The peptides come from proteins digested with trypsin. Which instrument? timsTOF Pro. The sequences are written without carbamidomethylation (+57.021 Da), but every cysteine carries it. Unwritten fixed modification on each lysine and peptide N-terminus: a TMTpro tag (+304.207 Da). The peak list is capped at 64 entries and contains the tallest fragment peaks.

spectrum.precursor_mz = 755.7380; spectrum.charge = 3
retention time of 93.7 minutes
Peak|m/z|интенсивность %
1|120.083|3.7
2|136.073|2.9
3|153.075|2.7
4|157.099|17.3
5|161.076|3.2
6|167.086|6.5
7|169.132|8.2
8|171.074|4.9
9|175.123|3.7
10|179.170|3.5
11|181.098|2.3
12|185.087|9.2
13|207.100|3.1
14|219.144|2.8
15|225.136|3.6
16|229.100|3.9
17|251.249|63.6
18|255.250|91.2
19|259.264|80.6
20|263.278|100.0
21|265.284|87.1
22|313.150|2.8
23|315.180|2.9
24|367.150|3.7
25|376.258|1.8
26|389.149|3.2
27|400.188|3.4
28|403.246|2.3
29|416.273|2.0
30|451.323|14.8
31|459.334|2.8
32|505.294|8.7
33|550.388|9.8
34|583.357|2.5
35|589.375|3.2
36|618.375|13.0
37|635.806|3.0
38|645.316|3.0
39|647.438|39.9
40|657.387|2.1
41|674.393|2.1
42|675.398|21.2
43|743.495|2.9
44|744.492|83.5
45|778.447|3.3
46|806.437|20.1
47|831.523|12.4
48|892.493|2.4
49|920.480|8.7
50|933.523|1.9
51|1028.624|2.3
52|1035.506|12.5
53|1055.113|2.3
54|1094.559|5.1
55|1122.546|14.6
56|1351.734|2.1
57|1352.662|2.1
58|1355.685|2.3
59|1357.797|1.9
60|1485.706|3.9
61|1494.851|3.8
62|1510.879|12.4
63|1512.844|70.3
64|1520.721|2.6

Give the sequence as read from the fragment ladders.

Precursor neutral mass is 2264.192 Da (m/z 755.7380, charge state 3+).

We read the y series from the C-terminus, starting from water plus a proton (19.018):
y1 451.323: +432.305 = K(+304.21)
y2 550.388: +99.065 = V
y3 647.438: +97.050 = P
y4 744.492: +97.054 = P
y5 831.523: +87.031 = S
Gap between the last y ion and the whole peptide (MH+): 1433.68 = an unassigned stretch

In the b series, reading runs from the N-terminus and begins at a proton (1.007):
b2 505.294: +504.287 = a gap that could be A + E, after taking off the terminal +304.21
b3 618.375: +113.081 = L/I
b4 675.398: +57.023 = G
b5 806.437: +131.039 = M
b6 920.480: +114.043 = N
b7 1035.506: +115.026 = D
b8 1122.546: +87.040 = S

Across the two ladders, b 1122.546 to the complement of y 831.523: 312.14 = an unassigned stretch

From these steps alone: <gap 504.287>LGMNDS<gap 312.14>SPPVK. Read L as L or I.

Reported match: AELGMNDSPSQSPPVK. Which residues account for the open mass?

Gap 504.287 -> [+304.2071]-AE (504.287)
Gap 312.14 -> PSQ (312.143)
The whole peptide comes to 2264.197 Da, against 2264.192 measured.

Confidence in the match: almost certain, 99%
Peak labels: 744.49 y4 | 647.44 y3 | 675.40 b4 | 806.44 b5 | 451.32 y1 | 1122.55 b8 | 618.38 b3 | 1035.51 b7 | 831.52 y5 | 550.39 y2 | 505.29 b2 | 920.48 b6 | 778.45 a5 | 313.15 int PSQ | 657.39 b4-H2O